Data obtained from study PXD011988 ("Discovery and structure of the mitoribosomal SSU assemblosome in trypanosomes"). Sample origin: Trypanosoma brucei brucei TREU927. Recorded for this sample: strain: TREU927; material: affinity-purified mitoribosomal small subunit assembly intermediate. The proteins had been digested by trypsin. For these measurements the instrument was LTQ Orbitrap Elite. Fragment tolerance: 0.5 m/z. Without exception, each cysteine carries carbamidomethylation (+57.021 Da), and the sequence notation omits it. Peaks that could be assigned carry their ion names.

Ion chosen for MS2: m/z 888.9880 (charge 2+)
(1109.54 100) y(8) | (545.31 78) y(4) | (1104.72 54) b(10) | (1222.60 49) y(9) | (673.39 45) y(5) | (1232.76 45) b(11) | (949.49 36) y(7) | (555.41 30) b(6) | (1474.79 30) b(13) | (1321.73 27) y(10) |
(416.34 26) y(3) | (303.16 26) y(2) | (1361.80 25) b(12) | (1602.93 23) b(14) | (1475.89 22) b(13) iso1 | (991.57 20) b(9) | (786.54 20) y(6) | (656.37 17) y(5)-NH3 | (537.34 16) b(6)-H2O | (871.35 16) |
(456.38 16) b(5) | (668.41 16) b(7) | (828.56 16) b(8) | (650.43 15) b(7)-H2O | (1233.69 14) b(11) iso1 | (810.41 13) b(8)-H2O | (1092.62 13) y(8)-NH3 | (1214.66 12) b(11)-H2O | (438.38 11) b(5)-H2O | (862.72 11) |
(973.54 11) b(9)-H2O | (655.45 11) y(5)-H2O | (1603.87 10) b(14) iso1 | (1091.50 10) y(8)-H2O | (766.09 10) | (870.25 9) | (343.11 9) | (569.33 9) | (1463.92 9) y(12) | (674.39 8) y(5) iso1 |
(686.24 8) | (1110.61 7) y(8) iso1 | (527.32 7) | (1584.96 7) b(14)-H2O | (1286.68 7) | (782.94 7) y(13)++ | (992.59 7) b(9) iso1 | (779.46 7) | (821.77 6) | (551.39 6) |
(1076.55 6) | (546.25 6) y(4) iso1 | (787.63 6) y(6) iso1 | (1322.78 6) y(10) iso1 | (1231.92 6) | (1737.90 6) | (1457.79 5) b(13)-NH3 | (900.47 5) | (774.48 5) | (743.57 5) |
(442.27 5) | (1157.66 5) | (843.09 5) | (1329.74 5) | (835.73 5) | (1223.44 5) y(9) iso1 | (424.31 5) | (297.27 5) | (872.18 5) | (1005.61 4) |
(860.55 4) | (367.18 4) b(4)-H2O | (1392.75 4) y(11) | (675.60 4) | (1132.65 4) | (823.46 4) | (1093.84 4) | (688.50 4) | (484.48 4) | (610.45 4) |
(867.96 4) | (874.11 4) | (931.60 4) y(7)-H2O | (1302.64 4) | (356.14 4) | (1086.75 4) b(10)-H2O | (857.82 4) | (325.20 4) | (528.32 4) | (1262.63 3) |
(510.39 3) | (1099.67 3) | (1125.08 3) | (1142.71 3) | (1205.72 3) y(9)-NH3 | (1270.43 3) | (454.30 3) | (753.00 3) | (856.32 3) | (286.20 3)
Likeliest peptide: VITAAVLCYLQELQR
Est. probability: 99%
Modified residues: only the fixed ones
Chemical formula: C79H133N21O23S
Calculated monoisotopic mass: 1775.9604 Da
Precursor error: +0.6 ppm
Explained intensity: 78%
Backbone bonds with an ion: 13 of 14
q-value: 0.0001
Organism: Trypanosoma brucei
Order taken from the database: V1-I2